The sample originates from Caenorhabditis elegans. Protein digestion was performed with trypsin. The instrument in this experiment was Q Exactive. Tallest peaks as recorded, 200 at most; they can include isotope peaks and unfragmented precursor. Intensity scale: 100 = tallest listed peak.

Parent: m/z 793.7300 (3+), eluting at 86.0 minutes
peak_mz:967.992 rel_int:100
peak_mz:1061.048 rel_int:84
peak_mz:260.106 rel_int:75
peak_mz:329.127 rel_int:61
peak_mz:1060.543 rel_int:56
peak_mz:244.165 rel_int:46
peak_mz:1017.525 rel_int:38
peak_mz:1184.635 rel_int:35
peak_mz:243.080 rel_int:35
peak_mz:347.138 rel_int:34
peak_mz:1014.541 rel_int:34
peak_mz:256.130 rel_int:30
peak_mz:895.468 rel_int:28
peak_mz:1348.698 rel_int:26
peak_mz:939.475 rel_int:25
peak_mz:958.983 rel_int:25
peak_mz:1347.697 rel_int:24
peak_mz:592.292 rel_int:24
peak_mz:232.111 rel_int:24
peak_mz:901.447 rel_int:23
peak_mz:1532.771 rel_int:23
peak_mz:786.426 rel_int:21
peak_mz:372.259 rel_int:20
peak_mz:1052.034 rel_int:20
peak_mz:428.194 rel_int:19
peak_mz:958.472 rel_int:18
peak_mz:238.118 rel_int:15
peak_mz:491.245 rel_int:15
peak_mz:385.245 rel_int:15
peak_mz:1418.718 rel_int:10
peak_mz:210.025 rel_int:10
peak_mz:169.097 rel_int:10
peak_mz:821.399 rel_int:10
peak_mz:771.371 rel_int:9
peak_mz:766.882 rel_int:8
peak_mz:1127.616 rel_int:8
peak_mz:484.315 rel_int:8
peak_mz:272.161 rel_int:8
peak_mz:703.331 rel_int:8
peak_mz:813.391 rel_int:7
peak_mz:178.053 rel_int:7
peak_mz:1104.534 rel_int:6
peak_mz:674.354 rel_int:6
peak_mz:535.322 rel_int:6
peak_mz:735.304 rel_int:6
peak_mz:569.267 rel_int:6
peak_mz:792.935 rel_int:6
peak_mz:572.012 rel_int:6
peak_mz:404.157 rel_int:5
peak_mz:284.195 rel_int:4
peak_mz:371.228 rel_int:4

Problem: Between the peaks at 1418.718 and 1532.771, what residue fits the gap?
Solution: Here the gap is 114.053, a match for asparagine (N) with its residue mass of 114.043.

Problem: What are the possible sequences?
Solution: VC[+57.0215]SVGSGSLNAYGILDNHYKPK
Reliability: near certain, 99%

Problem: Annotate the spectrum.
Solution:
232.111  a2
244.165  y2
260.106  b2
284.195  internal GIL
329.127  b3-H2O
347.138  b3
372.259  y3
404.157  internal C[+57.0215]SVG
428.194  b4-H2O
535.322  y4
674.354  y11^2+
766.882  y13^2+
786.426  y6
895.468  y16^2+
901.447  y7
958.472  y18-H2O^2+
958.983  y18-NH3^2+
1014.541  y8
1052.034  y20-NH3^2+
1060.543  y20^2+
1061.048  y20^2+ 13C
1127.616  y9
1184.635  y10
1347.697  y11
1348.698  y11 13C
1418.718  y12
1532.771  y13